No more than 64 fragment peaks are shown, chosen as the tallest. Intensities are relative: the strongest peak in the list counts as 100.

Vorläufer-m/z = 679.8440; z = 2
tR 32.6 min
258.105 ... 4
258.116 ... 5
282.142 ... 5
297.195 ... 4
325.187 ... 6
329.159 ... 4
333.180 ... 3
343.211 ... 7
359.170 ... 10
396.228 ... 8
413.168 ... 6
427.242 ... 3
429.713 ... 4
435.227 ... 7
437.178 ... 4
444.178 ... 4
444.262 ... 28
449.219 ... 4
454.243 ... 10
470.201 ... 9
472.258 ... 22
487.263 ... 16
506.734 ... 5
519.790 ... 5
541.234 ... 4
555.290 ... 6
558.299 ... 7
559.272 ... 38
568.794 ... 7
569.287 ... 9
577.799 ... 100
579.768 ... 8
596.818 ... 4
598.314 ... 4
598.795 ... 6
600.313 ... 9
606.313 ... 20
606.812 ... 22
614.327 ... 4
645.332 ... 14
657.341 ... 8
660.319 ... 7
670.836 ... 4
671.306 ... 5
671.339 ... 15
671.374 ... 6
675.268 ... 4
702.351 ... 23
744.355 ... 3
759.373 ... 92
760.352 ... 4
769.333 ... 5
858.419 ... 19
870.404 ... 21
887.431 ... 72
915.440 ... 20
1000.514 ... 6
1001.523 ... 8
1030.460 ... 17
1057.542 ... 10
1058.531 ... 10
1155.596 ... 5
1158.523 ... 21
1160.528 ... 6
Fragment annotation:
ion	m/z
y3 +PAR	343.211
y5 +GS	487.263
y6 +A	558.299
y7 +S	645.332
y8 +G	702.351
y9 +G	759.373
y10 +Q	887.431
y11 +L	1000.514
y12 +G	1057.542
y13 2+ +P	577.799
y14 2+ +G	606.313
b4	359.170
b5 +L	472.258
b6 +Q	600.313
b7 +G	657.341
y10-NH3	870.404
y13-H2O 2+	568.794
y13-NH3 2+	569.287
b5-H2O	454.243
a5	444.262
parent-H2O 2+	670.836
parent-NH3 2+	671.339
internal GPGL	325.187
y14 2+ isotope	606.812
Best hit: FGPGLQGGSAGSPAR, 99%
Mods: none
Chemical formula: C58H91N19O19
Monoisotopic mass: 1357.6739 Da
Mass error: -0.3 ppm
Organism: Homo sapiens
Measured neutral mass: 1357.673 Da
Peptide ends: one end was not made by the enzyme

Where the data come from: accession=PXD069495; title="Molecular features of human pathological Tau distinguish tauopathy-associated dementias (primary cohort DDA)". Source organism: Homo sapiens. Recorded for this sample: material: cerebral cortex; clinical group: chronic traumatic encephalopathy; extract: sarkosyl-insoluble fraction. Protein cleavage by trypsin. Instrument = timsTOF Pro.